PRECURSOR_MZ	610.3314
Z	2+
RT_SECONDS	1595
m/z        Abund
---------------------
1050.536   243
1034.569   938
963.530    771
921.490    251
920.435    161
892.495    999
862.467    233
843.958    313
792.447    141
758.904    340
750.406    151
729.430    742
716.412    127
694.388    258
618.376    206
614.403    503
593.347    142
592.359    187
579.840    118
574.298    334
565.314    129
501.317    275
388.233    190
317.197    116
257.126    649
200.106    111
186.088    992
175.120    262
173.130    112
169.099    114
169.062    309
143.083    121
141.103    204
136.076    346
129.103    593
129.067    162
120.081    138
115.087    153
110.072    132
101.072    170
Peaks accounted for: imm. Q at 101.072 | int(AA-CO) at 115.087 | imm. Y at 136.076 | int(AA) at 143.083 | b2-NH3 at 169.062 | y1 at 175.120 | b2 at 186.088 | int(QA) at 200.106 | b3 at 257.126 | y3 at 317.197 | y4 at 388.233 | y5 at 501.317 | y6 at 614.403 | y7 at 729.430 | y8 at 892.495 | y9 at 963.530 | y10 at 1034.569
Candidate peptides:
1) GQAAYDLLAAAR [0.99]
Modifications: none | Chemical formula: C53H86N16O17 | Calculated mass: 1218.6357 Da | Precursor error: +10.3 ppm | Share of listed intensity explained: 61% | Cleavages seen: 9 of 11 | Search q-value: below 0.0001 | Protein match: DNA repair protein RecN (DEACI_2525, A0A8S0XY97) | Position in protein: 243-254 | Taxon: Acididesulfobacillus acetoxydans

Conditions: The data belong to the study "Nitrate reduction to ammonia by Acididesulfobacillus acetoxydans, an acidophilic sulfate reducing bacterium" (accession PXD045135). Sample: Acididesulfobacillus acetoxydans. Sample conditions: strain: DSM 29876; material: cells; medium: anoxic basal medium with glycerol and yeast extract; time: mid-exponential phase; treatment: nitrate as electron acceptor (20 mM nitrate). Digestion was done with trypsin. MS2 spectra: HCD, acquired on Orbitrap Exploris 480.